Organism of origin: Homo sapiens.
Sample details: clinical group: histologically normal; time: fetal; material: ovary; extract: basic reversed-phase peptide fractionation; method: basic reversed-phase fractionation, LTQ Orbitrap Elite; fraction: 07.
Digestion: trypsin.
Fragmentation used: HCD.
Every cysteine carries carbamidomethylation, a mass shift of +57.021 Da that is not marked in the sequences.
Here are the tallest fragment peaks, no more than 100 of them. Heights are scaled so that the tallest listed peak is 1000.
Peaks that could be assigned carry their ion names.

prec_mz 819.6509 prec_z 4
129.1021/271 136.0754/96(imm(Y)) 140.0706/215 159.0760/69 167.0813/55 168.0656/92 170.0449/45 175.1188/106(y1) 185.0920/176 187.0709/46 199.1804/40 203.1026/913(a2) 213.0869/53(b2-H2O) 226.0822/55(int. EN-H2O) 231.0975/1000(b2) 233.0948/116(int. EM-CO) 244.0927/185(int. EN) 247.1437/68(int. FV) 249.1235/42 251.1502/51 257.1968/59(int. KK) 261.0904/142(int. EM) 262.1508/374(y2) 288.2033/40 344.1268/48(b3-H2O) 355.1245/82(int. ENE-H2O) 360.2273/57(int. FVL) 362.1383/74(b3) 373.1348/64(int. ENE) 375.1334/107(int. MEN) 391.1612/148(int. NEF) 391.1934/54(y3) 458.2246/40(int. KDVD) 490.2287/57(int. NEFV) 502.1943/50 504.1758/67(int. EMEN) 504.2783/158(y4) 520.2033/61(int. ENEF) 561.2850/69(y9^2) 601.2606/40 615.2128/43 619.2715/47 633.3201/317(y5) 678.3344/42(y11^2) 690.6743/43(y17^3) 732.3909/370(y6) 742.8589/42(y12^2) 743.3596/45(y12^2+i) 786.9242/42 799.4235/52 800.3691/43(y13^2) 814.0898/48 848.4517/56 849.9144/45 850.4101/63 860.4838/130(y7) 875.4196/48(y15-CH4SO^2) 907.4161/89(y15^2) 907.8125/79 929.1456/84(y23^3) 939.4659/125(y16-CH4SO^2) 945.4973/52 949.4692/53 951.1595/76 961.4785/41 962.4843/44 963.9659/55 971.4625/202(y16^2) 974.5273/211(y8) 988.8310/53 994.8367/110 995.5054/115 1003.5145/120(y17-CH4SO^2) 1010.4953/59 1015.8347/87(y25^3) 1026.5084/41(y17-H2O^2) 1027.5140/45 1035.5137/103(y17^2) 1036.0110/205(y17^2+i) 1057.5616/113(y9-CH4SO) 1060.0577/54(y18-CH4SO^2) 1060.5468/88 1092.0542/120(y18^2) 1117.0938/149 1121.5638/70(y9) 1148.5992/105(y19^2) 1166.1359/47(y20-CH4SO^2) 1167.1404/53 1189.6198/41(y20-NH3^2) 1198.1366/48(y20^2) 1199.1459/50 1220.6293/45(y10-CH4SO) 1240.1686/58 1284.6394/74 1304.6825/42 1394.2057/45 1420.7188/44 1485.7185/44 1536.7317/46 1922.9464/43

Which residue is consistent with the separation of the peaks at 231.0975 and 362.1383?
The peaks are 131.0408 apart, matching methionine (M) with residue mass 131.0405.

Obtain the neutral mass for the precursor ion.
3274.574 Da, the result of (m/z minus 1.00728) times 4.

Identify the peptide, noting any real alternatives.
TEMENEFVLIKKDVDEAYM[Oxidation]NKVELESR [almost certain]

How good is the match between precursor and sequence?
The calculated value is m/z 819.6507, and the resulting error is +0.2 ppm.

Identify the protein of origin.
Keratin, type II cytoskeletal 8 (KRT8, P05787), residues 187 to 213.

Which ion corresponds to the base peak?
m/z 231.0975: b2, the first 2 residues (TE), charge 1+.

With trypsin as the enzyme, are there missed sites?
The number of missed sites is 3: after K11, K12 and K21.